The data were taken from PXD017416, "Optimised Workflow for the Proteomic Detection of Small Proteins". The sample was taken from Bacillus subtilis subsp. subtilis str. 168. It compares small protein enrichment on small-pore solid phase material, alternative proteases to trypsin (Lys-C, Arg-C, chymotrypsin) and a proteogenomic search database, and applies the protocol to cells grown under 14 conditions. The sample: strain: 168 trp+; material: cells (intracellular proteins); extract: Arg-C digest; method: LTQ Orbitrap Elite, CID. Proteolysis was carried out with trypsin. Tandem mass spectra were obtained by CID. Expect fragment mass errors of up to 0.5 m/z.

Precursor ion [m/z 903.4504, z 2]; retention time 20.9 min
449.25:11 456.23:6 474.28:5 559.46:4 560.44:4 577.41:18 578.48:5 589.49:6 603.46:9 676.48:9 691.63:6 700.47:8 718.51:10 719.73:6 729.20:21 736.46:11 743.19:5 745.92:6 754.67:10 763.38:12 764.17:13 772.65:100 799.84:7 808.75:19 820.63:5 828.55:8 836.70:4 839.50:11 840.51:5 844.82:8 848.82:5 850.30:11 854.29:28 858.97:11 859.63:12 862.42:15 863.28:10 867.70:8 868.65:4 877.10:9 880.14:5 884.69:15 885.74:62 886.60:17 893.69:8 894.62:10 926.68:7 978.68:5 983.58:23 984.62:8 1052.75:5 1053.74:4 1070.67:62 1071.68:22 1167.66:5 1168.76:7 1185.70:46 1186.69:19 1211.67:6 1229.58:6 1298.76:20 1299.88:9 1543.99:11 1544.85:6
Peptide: VYSGTLDSGSYVKNSTK (prob. 99%)
Mods: none
Calculated mass: 1804.8843 Da
Error: +1.1 ppm
Bonds covered: 13 of 16
From protein: Elongation factor G (fusA, P80868)
Protein positions: 329-345
Organism: Bacillus subtilis
Order taken from the database: N14-K17
Annotation: y4 (449.25) | y5-H2O (559.46) | y5 (577.41) | y5 M+1 (578.48) | b6-H2O (603.46) | y6 (676.48) | y13^2 (700.47) | b7-H2O (718.51) | y14^2 (729.20) | b7 (736.46) | y15^2 (772.65) | y7 (839.50) | y7 M+1 (840.51) | y16^2 (854.29) | b9-H2O (862.42) | b9-H2O M+1 (863.28) | parent-H2O^2 (894.62) | y8 (926.68) | y9 (983.58) | y9 M+1 (984.62) | y10-H2O (1052.75) | y10-H2O M+1 (1053.74) | y10 (1070.67) | y10 M+1 (1071.68) | y11-H2O (1167.66) | y11-NH3 (1168.76) | y11 (1185.70) | y11 M+1 (1186.69) | b12-H2O (1211.67) | b12 (1229.58) | y12 (1298.76) | y12 M+1 (1299.88) | y15 (1543.99) | y15 M+1 (1544.85)